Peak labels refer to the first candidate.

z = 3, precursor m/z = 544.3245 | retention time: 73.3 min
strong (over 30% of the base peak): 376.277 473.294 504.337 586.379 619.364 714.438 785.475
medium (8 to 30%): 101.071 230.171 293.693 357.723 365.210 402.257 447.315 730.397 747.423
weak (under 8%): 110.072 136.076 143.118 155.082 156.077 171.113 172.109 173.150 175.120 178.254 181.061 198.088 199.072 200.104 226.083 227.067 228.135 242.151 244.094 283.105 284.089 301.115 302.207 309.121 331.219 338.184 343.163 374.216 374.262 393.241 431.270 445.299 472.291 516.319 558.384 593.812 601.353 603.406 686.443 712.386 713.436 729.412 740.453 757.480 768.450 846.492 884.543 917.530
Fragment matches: [(376.28, "y1"), (447.32, "y2"), (504.34, "y3"), (619.36, "y4"), (747.42, "y5"), (374.22, "y5 2+"), (846.49, "y6"), (917.53, "y7"), (331.22, "b1"), (402.26, "b2"), (473.29, "b3"), (586.38, "b4"), (714.44, "b5"), (785.48, "b6"), (884.54, "b7"), (601.35, "y4-H2O"), (729.41, "y5-H2O"), (730.40, "y5-NH3"), (365.21, "y5-H2O 2+"), (768.45, "b6-NH3"), (374.26, "a2"), (445.30, "a3"), (558.38, "a4"), (686.44, "a5"), (757.48, "a6"), (143.12, "internal AV-CO"), (171.11, "internal AV"), (172.11, "internal QA-CO"), (200.10, "internal QA"), (228.14, "internal VQ"), (242.15, "internal IQ"), (244.09, "internal QD"), (301.12, "internal QDG"), (343.16, "internal VQD"), (101.07, "imm Q"), (230.17, "intact tag")]
Interpretation: [+229.1629]-TAAIQAVQDGAK[+229.1629]
Confidence: 99%
Modified residues: a TMT 6/10/11-plex tag on the N-terminus and a TMT 6/10/11-plex tag on K12
Chemical formula: C65[13C]8H125N17[15N]2O22
Precursor error: +3.7 ppm
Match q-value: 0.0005
Source protein: Urocanate reductase (Dhaf_4309, B8FUP4)
Location: 56-67

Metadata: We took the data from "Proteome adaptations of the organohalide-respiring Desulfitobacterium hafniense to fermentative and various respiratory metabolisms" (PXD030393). The sample was taken from Desulfitobacterium hafniense DCB-2. The protease used was trypsin. Instrument: Orbitrap Fusion Lumos; fragmentation: HCD.